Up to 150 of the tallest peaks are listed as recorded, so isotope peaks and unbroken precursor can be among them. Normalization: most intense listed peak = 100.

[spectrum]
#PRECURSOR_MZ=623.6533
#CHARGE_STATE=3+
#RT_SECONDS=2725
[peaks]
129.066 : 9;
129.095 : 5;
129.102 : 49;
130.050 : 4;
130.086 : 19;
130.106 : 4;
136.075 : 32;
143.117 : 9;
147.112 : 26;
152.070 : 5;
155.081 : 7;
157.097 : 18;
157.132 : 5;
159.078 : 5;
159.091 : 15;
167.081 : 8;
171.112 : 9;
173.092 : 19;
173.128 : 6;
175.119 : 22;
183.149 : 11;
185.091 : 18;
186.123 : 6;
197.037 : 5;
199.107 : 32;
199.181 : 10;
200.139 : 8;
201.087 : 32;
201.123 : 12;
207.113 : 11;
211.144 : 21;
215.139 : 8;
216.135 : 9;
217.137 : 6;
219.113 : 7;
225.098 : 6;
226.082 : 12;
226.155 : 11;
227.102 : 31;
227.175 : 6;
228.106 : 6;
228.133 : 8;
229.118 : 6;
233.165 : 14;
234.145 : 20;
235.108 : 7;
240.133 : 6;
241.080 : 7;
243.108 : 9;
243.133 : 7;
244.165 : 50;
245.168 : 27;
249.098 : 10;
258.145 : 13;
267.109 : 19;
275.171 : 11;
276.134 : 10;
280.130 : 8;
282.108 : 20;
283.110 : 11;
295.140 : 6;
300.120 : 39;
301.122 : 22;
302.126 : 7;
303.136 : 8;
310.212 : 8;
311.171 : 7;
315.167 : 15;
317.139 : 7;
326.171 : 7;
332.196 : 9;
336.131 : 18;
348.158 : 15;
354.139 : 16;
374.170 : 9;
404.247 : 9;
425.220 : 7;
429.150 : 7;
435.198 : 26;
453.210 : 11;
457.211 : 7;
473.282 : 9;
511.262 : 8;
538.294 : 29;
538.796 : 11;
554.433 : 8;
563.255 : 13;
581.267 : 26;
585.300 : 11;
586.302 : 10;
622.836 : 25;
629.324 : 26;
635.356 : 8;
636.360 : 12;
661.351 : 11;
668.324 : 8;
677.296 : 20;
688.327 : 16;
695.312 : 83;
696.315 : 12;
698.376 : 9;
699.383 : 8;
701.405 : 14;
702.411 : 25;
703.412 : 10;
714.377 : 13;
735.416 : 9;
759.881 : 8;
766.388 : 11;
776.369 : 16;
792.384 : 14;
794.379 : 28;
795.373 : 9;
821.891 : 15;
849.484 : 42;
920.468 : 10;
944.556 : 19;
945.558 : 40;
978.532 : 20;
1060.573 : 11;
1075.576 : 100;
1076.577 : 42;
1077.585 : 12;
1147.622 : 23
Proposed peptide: EHSVQNVPEFSNLLQK
ID confidence: high, 99%
Mods: none | Elemental formula: C82H129N23O27 | Calculated monoisotopic mass: 1867.9428 Da | Precursor error: -2.5 ppm | Share of listed intensity explained: 41% | Backbone bonds with an ion: 11 of 15 | From protein: LOW QUALITY PROTEIN: apolipophorins-like (LOC103505251, A0A3Q0IJI9) | Location: 132-147 | Species: Diaphorina citri | Observed mass: 1867.938 Da
Annotation:
  129.10 y1-H2O
  130.09 y1-NH3
  130.11 y1-H2O iso1
  147.11 y1
  249.10 b2-H2O
  258.15 y2-NH3
  267.11 b2
  275.17 y2
  311.17 int. NVP
  315.17 int. SVQ
  326.17 int. VPE
  336.13 b3-H2O
  348.16 b6 2+
  354.14 b3
  374.17 int. PEF
  435.20 b4-H2O
  453.21 b4
  538.29 y9 2+
  538.80 y9 2+ iso1
  563.26 b5-H2O
  581.27 b5
  677.30 b6-H2O
  688.33 int. PEFSNL
  695.31 b6
  696.32 b6 iso1
  702.41 y6
  703.41 y6 iso1
  766.39 a7
  776.37 b7-H2O
  794.38 b7
  849.48 y7
  978.53 y8
  1075.58 y9
  1076.58 y9 iso1
  1077.59 y9 iso2

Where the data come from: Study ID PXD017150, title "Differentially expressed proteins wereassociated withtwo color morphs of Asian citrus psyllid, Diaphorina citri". The sample analysed here came from Diaphorina citri. The study compares protein profiles of blue and non-blue (gray and yellow) color morphs of the Asian citrus psyllid, which differ in flight capacity and in how efficiently they transmit the Huanglongbing-associated bacterium. It also asks how infection with that bacterium changes the abundance of immunity-related proteins in each morph. The enzyme used for digestion was trypsin. The instrument used was Q Exactive.